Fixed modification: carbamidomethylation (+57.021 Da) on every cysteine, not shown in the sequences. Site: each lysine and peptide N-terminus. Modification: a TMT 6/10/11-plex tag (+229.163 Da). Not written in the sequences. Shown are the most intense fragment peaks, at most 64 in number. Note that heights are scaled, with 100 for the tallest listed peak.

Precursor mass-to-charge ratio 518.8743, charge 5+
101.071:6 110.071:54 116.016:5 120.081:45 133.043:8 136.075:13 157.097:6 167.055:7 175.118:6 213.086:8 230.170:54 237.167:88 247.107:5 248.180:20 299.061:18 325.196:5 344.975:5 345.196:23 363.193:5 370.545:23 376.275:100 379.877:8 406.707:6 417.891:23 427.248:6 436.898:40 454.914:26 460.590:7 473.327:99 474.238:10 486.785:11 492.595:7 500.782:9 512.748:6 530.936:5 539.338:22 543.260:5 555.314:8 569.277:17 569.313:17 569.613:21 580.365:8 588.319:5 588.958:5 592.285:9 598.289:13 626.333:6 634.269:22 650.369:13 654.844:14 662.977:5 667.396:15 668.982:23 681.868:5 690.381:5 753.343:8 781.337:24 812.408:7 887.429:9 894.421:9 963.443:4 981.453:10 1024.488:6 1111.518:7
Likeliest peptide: N(deam)ECFLSHKDDSPDLPK
P(correct): 99%
Other candidates: none close
Formula: C105[13C]12H183N24[15N]3O36S
Calculated monoisotopic mass: 2589.3353 Da
Precursor mass error: -0.1 ppm
Intensity explained: 61%
Bonds covered: 13 of 15
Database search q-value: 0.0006
Protein's organism: Bos taurus
Fragment ions:
101.071 6 none
110.071 54 imm(H)
116.016 5 none
120.081 45 imm(F)
133.043 8 imm(C(cam))
136.075 13 none
157.097 6 none
167.055 7 none
175.118 6 none
213.086 8 internal PD
230.170 54 cleaved tag
237.167 88 y2^2
247.107 5 none
248.180 20 none
299.061 18 none
325.196 5 none
344.975 5 none
345.196 23 b1
363.193 5 none
370.545 23 none
376.275 100 y1
379.877 8 none
406.707 6 none
417.891 23 none
427.248 6 none
436.898 40 none
454.914 26 none
460.590 7 none
473.327 99 y2
474.238 10 b2
486.785 11 none
492.595 7 b8^3
500.782 9 y7^2
512.748 6 none
530.936 5 b9^3
539.338 22 none
543.260 5 none
555.314 8 none
569.277 17 b10^3
569.313 17 none
569.613 21 b10^3 13C
580.365 8 none
588.319 5 internal KDD
588.958 5 none
592.285 9 none
598.289 13 b11^3
626.333 6 none
634.269 22 b3
650.369 13 none
654.844 14 none
662.977 5 none
667.396 15 none
668.982 23 b13^3
681.868 5 none
690.381 5 none
753.343 8 a4
781.337 24 b4
812.408 7 none
887.429 9 none
894.421 9 b5
963.443 4 b6-H2O
981.453 10 b6
1024.488 6 none
1111.518 7 none

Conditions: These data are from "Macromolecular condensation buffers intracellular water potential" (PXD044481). The origin of the sample is Mus musculus. The sample: material: primary lung fibroblasts; tmt channels: control, hypoosmotic, hyperosmotic, low temperature, high temperature (duplicates) mixed in one run. Peptides were generated by digestion with trypsin. MS/MS on Q Exactive, fragmentation by HCD.